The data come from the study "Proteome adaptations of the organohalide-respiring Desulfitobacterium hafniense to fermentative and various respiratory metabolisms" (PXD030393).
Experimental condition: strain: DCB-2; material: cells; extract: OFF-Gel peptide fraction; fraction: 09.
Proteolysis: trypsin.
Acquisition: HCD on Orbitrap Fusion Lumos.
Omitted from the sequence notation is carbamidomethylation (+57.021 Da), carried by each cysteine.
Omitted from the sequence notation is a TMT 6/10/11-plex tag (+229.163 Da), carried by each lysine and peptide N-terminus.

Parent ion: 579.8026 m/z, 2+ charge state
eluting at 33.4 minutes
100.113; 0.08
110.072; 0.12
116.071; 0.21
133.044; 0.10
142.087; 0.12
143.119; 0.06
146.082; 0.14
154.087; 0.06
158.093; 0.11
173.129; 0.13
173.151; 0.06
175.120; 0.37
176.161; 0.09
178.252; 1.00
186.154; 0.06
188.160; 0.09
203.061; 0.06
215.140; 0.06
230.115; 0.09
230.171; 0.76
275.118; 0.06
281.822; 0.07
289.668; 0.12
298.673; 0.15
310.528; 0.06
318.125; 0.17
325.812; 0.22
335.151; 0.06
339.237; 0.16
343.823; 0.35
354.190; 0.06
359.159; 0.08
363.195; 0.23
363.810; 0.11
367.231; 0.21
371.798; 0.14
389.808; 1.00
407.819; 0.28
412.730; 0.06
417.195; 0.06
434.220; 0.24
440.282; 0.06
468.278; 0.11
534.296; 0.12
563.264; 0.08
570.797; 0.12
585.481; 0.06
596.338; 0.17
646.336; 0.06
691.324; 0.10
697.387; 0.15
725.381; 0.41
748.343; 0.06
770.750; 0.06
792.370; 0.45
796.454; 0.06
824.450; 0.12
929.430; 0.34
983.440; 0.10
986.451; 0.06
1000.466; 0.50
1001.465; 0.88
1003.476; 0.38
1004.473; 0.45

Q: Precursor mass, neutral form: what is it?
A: By the relation M = (m/z − 1.00728) × 2, M is 1157.591 Da.

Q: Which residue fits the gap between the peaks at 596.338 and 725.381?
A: The peaks are 129.043 apart, matching glutamate (E) with residue mass 129.043.

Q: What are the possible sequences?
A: HTQEVCR
Est. probability: 0.99

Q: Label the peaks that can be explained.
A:
  230.171 whole tag
  792.370 y(6)
  725.381 b(4)
  175.120 y(1)
  434.220 y(3)
  363.195 b(4)(2+)
  367.231 b(1)
  596.338 b(3)
  318.125 y(2)-NH3
  339.237 a(1)
  697.387 a(4)
  570.797 parent-H2O(2+)
  110.072 immonium H
  824.450 b(5)
  468.278 b(2)
  158.093 y(1)-NH3
  691.324 y(5)
  133.044 immonium C(cam)
  359.159 int TQE
  563.264 y(4)
  354.190 b(4)-H2O(2+)
  440.282 a(2)
  412.730 b(5)(2+)
  335.151 y(2)
  417.195 y(3)-NH3
  796.454 a(5)

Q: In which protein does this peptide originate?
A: Dihydrodipicolinate synthetase (Dhaf_1978, B8FRA3), residues 290 to 296.

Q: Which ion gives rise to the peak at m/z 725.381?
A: The m/z 725.381 peak is b(4), meaning the first 4 residues (HTQE), charge 1+.

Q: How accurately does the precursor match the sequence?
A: Theoretical m/z 579.7980; mass error +7.9 ppm.

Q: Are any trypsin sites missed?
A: Zero.